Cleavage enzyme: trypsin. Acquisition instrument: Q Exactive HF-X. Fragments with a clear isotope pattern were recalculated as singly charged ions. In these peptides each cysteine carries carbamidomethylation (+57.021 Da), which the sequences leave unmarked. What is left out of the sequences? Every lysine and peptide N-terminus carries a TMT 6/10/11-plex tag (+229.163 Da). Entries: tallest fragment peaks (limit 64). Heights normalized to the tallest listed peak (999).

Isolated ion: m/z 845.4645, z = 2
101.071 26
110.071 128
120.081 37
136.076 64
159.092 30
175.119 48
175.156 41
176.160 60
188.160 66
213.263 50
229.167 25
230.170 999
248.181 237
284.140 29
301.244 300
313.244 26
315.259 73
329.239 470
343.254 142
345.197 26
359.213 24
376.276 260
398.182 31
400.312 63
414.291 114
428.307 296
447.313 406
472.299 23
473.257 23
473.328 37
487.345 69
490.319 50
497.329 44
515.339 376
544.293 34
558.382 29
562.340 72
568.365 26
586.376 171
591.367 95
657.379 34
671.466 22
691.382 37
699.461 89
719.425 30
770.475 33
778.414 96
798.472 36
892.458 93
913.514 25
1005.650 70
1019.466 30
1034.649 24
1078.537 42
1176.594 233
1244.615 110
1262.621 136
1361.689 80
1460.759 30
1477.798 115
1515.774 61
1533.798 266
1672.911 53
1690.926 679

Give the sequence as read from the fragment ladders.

The precursor, m/z 845.4645 with charge state 2+, has neutral mass 1688.914 Da.

Beginning at water plus a proton (19.018), read the y ions from the C-terminus:
y1 376.276: +357.258 = K(+229.16)
y2 447.313: +71.037 = A
y3 562.340: +115.027 = D
y4 691.382: +129.042 = E
y5 778.414: +87.032 = S
y6 892.458: +114.044 = N
y7 1078.537: +186.079 = W
y9 1262.621: +184.084 = a gap that could be P + S
y10 1361.689: +99.068 = V
Taking the last y ion from MH+ leaves 328.23 = V with the terminal +229.16

b series (read from the N-terminus; start 1.007, a proton):
b1 329.239: +328.232 = V with the terminal +229.16
b2 428.307: +99.068 = V
b3 515.339: +87.032 = S
b5 798.472: +283.133 = a gap that could be P + W

Given the precursor mass, the b ion at 515.339 and the y ion at 1078.537 break bonds that are 97.05 apart: P

So the match is VVSPWNSEDAK, and its mass works out to 1688.914 Da.

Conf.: almost certain
Explained peaks:
ion	m/z
Imm-W	159.09
intact tag	230.17
a1	301.24
b1	329.24
y1	376.28
int(PWN)	398.18
a2	400.31
b2	428.31
y2	447.31
a3	487.35
b3-H2O	497.33
b3	515.34
y3	562.34
y4	691.38
a5	770.48
y5	778.41
b5	798.47
y6	892.46
y7	1078.54
y9-H2O	1244.62
y9	1262.62
y10	1361.69